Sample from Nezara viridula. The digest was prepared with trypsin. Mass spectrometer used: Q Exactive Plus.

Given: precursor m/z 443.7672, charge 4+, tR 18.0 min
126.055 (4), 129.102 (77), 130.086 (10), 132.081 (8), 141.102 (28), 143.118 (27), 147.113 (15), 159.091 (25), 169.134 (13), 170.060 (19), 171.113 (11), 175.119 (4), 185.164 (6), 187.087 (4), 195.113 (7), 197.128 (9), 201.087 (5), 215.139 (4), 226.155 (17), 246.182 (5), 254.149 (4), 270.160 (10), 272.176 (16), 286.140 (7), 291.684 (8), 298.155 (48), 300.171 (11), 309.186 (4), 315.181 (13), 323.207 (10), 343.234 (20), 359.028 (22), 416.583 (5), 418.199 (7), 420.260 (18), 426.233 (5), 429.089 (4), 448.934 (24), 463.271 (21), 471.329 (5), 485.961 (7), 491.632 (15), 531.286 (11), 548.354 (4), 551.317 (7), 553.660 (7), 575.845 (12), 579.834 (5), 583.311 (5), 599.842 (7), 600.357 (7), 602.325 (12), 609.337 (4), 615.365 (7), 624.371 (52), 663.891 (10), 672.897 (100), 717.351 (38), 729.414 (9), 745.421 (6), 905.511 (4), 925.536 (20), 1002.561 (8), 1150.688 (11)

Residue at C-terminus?
K, lysine.

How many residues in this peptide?
15 residues in total.

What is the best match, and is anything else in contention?
IWKPPPKPVEEKPVK (prob. 0.99)

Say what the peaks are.
672.897 (y(12)^2+); 129.102 (y(1)-18); 624.371 (y(11)^2+); 159.091 (imm(W)); 448.934 (y(12)^3+); 463.271 (y(8)^2+); 343.234 (y(3)); 925.536 (y(8)); 420.260 (internal-KPPP); 226.155 (internal-KP); 272.176 (a(2)); 147.113 (y(1)); 491.632 (y(13)^3+); 315.181 (internal-WK); 169.134 (internal-PV-28); 575.845 (y(10)^2+); 300.171 (b(2)); 1150.688 (y(10)); 663.891 (y(12)-18^2+); 323.207 (internal-KPP); 130.086 (y(1)-17); 729.414 (y(6)); 197.128 (internal-PV); 291.684 (y(5)-18^2+); 551.317 (internal-PKPVE); 615.365 (y(11)-18^2+); 195.113 (internal-PP); 553.660 (y(14)^3+); 246.182 (y(2)); 471.329 (y(4)); 416.583 (y(11)^3+); 583.311 (internal-PVEEK); 309.186 (y(8)^3+)